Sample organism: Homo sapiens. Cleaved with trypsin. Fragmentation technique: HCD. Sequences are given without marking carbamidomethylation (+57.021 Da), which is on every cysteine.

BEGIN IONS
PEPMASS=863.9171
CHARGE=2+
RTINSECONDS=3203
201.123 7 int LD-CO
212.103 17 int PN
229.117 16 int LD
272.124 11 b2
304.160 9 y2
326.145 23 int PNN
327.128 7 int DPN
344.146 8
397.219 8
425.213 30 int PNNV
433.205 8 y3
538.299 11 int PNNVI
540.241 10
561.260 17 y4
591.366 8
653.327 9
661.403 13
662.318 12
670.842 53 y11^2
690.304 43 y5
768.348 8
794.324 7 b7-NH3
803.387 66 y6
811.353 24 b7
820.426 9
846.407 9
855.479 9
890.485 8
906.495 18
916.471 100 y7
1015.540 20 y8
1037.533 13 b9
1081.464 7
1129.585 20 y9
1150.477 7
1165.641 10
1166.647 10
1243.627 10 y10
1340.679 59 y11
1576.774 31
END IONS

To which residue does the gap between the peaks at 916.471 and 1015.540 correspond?
Gap: 99.069 | Match: valine (V) | Residue mass: 99.068

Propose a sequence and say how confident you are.
#1 [+43.0058]-DLDPNNVIIEQEER, probability 99%

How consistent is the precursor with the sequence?
We calculate m/z 863.9158, so the error is +1.6 ppm.

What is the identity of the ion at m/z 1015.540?
That peak, m/z 1015.540, is y8: the last 8 residues (VIIEQEER), charge 1+.

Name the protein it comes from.
Zinc finger CCHC domain-containing protein 17 (ZCCHC17, Q9NP64), residues 97 to 110.